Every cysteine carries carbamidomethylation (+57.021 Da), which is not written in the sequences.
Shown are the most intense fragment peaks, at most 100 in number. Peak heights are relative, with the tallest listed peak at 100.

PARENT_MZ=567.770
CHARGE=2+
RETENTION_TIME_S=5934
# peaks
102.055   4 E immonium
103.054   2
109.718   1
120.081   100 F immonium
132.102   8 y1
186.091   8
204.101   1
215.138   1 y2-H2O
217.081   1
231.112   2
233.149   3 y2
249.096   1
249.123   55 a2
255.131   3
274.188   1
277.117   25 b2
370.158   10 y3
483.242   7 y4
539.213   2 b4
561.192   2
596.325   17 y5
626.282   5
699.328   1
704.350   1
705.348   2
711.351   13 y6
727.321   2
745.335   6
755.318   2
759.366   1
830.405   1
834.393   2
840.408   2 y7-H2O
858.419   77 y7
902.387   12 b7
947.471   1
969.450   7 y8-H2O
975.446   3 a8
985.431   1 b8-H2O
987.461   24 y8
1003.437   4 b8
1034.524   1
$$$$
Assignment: FEFDIIDTL, carrying a sodium ion in place of a proton (+21.982 Da) at an undetermined site
Match probability: 90%
Organism: Marchantia polymorpha

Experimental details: The sample is from Marchantia polymorpha. Sample details: run type: fraction series; material: thallus with rhizoids; pooled conditions: Tak-1, Tak-2, Mpfer-1, Mpmri-1; extract: strong cation exchange fractionation; fraction: SCX fraction 6. Digested with trypsin. Instrument: Q Exactive Plus; fragmentation: HCD.